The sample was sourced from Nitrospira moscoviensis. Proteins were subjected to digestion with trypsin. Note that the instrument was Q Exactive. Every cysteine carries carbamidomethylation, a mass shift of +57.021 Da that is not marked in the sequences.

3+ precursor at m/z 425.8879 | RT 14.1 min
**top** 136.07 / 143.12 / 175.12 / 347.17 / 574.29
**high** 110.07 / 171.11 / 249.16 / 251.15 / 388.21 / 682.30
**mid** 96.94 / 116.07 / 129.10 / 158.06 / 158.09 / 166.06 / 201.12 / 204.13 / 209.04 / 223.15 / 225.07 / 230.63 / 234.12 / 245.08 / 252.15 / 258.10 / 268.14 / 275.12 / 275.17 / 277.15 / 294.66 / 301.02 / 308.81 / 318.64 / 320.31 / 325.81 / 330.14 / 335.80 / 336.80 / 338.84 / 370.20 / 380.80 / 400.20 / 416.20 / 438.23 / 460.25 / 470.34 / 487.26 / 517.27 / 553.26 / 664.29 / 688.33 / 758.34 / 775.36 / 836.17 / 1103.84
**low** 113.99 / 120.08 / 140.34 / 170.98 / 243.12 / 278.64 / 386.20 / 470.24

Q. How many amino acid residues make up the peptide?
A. Its length is 12 residues.

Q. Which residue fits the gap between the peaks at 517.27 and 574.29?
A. The gap comes to 57.02. The residue that fits is glycine (G), residue mass 57.02.

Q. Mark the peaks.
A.
175.12	y1 +R
347.17	y3 +GD
460.25	y4 +L
230.63	y4++
517.27	y5 +G
574.29	y6 +G
688.33	y7 +N
775.36	y8 +S
251.15	b2 +LH
388.21	b3 +H
294.66	b5++ +IS
158.09	y1-NH3
330.14	y3-NH3
278.64	y6-H2O++
758.34	y8-NH3
370.20	b3-H2O
223.15	a2
201.12	int. IS
275.12	int. HH
110.07	H immonium

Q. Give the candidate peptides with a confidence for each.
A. LHHISNGGLGDR [0.99]
Looks chimeric with: AVEDYAGK, 2+, precursor 426.71. Ions: b2 171.11, y2 204.13, y3 275.17, y4 438.23, y5 553.26, y6 682.30